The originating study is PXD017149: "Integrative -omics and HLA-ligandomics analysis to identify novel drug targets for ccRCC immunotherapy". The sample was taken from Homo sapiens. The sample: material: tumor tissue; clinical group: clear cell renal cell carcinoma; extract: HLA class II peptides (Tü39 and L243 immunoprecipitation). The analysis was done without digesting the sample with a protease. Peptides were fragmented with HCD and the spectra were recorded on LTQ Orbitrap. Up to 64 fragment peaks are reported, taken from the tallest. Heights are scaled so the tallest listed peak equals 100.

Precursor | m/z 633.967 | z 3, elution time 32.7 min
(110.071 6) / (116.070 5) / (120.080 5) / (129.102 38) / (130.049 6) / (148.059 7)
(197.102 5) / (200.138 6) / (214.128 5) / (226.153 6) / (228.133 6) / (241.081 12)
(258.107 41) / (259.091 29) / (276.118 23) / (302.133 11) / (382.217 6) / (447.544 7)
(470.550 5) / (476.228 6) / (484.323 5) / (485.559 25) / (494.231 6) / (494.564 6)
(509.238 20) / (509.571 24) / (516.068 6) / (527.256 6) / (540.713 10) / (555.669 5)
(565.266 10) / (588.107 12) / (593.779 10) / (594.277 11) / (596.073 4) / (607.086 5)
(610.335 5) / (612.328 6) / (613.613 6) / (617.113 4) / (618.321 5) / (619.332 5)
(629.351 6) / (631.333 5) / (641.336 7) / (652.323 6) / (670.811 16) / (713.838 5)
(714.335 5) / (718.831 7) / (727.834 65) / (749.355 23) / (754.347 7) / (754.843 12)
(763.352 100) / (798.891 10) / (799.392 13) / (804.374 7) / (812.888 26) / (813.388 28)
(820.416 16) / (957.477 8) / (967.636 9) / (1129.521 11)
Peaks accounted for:
148.059,y(1)
276.118,y(2)
714.335,y(7)
214.128,b(2)
382.217,b(4)
820.416,b(8)
957.477,b(9)
1129.521,b(11)
565.266,b(11)^2
593.779,b(12)^2
670.811,b(14)^2
727.834,b(15)^2
763.352,b(16)^2
812.888,b(17)^2
130.049,y(1)-18
258.107,y(2)-18
259.091,y(2)-17
197.102,b(2)-17
718.831,b(15)-18^2
754.843,b(16)-17^2
804.374,b(17)-17^2
200.138,internal-VQ-28
228.133,internal-VQ
110.071,immonium H
120.080,immonium F
594.277,b(12)^2 13C
813.388,b(17)^2 13C
Likeliest peptide: GRPAPGFHHGDGPGNAVQE
Assignment confidence: very high, 99%
PTMs: none; Formula: C81H118N28O26; Monoisotopic mass: 1898.8772 Da; Share of listed intensity explained: 58%; Bond coverage: 11 of 18; Protein's organism: Homo sapiens